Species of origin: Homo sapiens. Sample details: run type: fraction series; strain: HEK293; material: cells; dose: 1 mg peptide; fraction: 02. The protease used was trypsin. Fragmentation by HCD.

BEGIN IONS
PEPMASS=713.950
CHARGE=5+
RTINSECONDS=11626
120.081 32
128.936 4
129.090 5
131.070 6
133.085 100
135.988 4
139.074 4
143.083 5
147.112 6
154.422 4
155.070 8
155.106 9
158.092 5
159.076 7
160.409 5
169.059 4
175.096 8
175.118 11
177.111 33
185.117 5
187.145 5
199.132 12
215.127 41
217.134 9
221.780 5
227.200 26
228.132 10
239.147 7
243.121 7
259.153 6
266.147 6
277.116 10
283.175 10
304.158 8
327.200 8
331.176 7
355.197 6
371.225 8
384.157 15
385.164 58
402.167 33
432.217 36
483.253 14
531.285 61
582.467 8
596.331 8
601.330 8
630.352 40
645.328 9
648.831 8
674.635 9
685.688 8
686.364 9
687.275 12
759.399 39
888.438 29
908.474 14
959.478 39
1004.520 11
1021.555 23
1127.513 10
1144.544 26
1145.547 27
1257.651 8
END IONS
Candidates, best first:
- ASGATILSTLANLEGEETFEAAMLGQAEEVVQER isolated at M+1 | moderate
- ASGATILSTLAN(deam)LEGEETFEAAMLGQAEEVVQER | very weak
From protein: T-complex protein 1 subunit alpha (TCP1, P17987) | Protein's organism: Homo sapiens | Neutral mass: 3564.714 Da (M+1 peak)
Explained peaks, assuming the first:
- immonium F, 120.081
- y1-NH3, 158.092
- b2, 159.076
- y1, 175.118
- y4 2+, 266.147
- y2, 304.158
- int VVQ, 327.200
- y3, 432.217
- b6-H2O, 483.253
- y4, 531.285
- b7-H2O, 596.331
- y5, 630.352
- y6, 759.399
- y7, 888.438
- y8, 959.478
- y10-NH3, 1127.513
- y10, 1144.544
- y10 iso1, 1145.547
- y11, 1257.651